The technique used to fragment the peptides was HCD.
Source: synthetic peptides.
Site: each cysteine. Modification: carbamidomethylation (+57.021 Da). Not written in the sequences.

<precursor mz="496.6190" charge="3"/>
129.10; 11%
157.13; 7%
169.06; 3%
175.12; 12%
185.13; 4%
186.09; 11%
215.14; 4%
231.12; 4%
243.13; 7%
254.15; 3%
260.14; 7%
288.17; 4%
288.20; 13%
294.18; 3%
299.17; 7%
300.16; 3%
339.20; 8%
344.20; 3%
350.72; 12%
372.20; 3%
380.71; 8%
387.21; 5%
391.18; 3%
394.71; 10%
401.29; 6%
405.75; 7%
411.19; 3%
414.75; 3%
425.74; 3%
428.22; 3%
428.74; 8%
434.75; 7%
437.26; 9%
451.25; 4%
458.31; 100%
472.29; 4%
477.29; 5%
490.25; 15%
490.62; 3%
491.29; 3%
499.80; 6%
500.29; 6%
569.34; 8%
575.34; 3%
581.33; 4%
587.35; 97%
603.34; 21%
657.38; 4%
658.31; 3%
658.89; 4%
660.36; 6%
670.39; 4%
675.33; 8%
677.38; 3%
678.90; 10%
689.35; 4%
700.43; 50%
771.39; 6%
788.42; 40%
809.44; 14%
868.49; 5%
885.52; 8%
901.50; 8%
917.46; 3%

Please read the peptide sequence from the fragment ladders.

The neutral mass is 1486.835 Da for the 3+ precursor at m/z 496.6190.

Take water plus a proton (19.018) as the start and read the y series from the C-terminus:
y1 175.12: +156.10 = R
y2 288.20: +113.08 = L/I
y3 401.29: +113.09 = L/I
y4 458.31: +57.02 = G
y5 587.35: +129.04 = E
y6 700.43: +113.08 = L/I
y8 885.52: +185.09 = a gap, perhaps A + N, or G + Q
Difference between MH+ and the last y ion: 602.32 = an unresolved gap

b-ion ladder, read starting at the N-terminus, from a single proton (1.007):
b2 260.14: +259.13 = a gap, perhaps K + M
b3 391.18: +131.04 = M
b4 490.25: +99.07 = V
b5 603.34: +113.09 = L/I
b6 660.36: +57.02 = G
b7 788.42: +128.06 = Q
b8 901.50: +113.08 = L/I

Putting the steps together: <259.13>MVLGQLEGLLR. This is not a full sequence. Each L may be isoleucine.

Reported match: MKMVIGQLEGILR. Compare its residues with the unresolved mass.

Gap 259.13 -> MK (259.135)
Calculated mass 1486.836 Da; observed 1486.835 Da.

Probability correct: 0.99
Annotation: 175.12: y1+ +R | 288.20: y2+ +L | 401.29: y3+ +I | 458.31: y4+ +G | 587.35: y5+ +E | 294.18: y5++ | 700.43: y6+ +L | 350.72: y6++ | 414.75: y7++ +Q | 885.52: y8+ +G | 499.80: y9++ +I | 678.90: y12++ +KMV | 260.14: b2+ +MK | 391.18: b3+ +M | 490.25: b4+ +V | 603.34: b5+ +I | 660.36: b6+ +G | 788.42: b7+ +Q | 394.71: b7++ | 901.50: b8+ +L | 451.25: b8++ | 657.38: b12++ | 569.34: y5-H2O+ | 405.75: y7-H2O++ | 868.49: y8-NH3+ | 434.75: y8-NH3++ | 491.29: y9-NH3++ | 670.39: y12-NH3++ | 771.39: b7-NH3+ | 575.34: a5+ | 490.62: p-H2O+++ | 186.09: internal GQ | 215.14: internal LE-CO | 231.12: internal MV | 243.13: internal LE | 299.17: internal IGQ | 300.16: internal LEG | 344.20: internal MVI | 428.22: internal GQLE | 472.29: internal KMVI